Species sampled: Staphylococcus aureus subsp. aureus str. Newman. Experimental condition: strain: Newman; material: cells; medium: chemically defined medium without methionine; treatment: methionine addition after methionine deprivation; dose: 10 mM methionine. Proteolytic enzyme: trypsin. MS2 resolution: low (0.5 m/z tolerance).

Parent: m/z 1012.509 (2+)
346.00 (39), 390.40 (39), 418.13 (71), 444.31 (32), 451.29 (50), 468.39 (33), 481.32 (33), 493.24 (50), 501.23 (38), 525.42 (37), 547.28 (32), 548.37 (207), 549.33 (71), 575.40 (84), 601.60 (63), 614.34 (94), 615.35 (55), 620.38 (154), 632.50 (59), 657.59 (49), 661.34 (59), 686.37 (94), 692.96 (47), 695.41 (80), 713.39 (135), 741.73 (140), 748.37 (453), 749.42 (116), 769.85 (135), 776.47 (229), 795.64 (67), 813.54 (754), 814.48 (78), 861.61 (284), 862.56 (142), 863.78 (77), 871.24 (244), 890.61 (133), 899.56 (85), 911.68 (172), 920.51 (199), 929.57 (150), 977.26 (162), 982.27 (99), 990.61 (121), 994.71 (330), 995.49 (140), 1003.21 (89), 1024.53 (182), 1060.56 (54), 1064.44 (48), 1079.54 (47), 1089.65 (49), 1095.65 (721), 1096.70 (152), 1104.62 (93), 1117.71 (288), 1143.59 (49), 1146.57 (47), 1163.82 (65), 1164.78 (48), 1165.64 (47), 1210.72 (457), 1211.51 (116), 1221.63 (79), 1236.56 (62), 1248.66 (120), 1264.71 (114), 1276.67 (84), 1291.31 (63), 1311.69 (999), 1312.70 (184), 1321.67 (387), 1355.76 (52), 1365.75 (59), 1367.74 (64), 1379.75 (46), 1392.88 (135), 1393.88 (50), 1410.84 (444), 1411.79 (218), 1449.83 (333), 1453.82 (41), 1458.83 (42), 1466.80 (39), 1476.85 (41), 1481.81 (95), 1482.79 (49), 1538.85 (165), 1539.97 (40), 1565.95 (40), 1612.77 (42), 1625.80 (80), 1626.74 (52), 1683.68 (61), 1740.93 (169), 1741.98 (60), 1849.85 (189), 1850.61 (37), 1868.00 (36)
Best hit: ALVDSGAVTDAYIQAMKDR
Probability correct: 99%
Modifications: none; Share of listed intensity explained: 61%; Cleavages seen: 16 of 18; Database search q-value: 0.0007; Species: Staphylococcus aureus; Observed mass: 2023.003 Da
Identified fragments: b5-H2O (468.39), b6-H2O (525.42), y9^2 (548.37), y4 (549.33), b7 (614.34), y5 (620.38), b8-H2O (695.41), b8 (713.39), y13^2 (741.73), y6 (748.37), y6+i (749.42), y15^2 (813.54), b9 (814.48), y7 (861.61), y7+i (862.56), y16^2 (871.24), y17-H2O^2 or b10-H2O (911.68), y17^2 (920.51), b10 (929.57), y18^2 (977.26), y8 (1024.53), y9 (1095.65), y9+i (1096.70), b12-NH3 (1146.57), y10 (1210.72), b13 (1276.67), y11 (1311.69), y11+i (1312.70), y12 (1410.84), y12+i (1411.79), b15-NH3 (1458.83), y13 (1481.81), y13+i (1482.79), y14 (1538.85), y14+i (1539.97), y15 (1625.80), y15+i (1626.74), y16 (1740.93), y16+i (1741.98), b18 (1849.85)